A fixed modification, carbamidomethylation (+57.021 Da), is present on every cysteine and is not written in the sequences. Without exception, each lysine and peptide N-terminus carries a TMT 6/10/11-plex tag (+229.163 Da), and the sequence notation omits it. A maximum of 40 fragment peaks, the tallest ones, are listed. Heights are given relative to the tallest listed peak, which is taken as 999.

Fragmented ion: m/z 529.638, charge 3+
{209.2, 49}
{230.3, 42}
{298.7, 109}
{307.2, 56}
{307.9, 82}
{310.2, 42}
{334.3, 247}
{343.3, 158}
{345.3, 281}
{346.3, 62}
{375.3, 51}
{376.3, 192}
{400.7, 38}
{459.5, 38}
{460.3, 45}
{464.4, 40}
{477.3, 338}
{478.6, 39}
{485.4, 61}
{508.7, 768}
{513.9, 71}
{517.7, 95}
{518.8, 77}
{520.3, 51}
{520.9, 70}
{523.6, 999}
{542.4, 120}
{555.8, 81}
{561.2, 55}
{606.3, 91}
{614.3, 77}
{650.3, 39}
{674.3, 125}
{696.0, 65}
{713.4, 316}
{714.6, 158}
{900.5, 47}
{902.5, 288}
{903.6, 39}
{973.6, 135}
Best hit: AMEILDAHTK 99%
Modifications: only the fixed ones
Bond coverage: 7 of 9
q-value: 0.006
Protein match: Histidine kinase (PAPYR_703, A0ABQ8UZ95)
Protein's organism: Paratrimastix pyriformis
Residues the ladder does not order: A1-E3
Fragment assignments:
y1 376.3
y2 477.3
y3 614.3
y3^2+ 307.9
y5^2+ 400.7
y7^2+ 513.9
b3 561.2
b4 674.3
b6 902.5
b7 973.6
b8^2+ 555.8
b9^2+ 606.3
y2-17 460.3
y4^2+ or y7^3+ 343.3
precursor-18^3+ 523.6
b6 M+1 903.6

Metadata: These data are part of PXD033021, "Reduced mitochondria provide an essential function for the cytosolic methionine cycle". Origin (species): Paratrimastix pyriformis. The sample: material: cells; tmt channels: differential centrifugation subcellular fractions (LOPIT). The proteins had been digested by trypsin. Measured on Orbitrap Fusion (CID). Fragment tolerance: 0.5 m/z.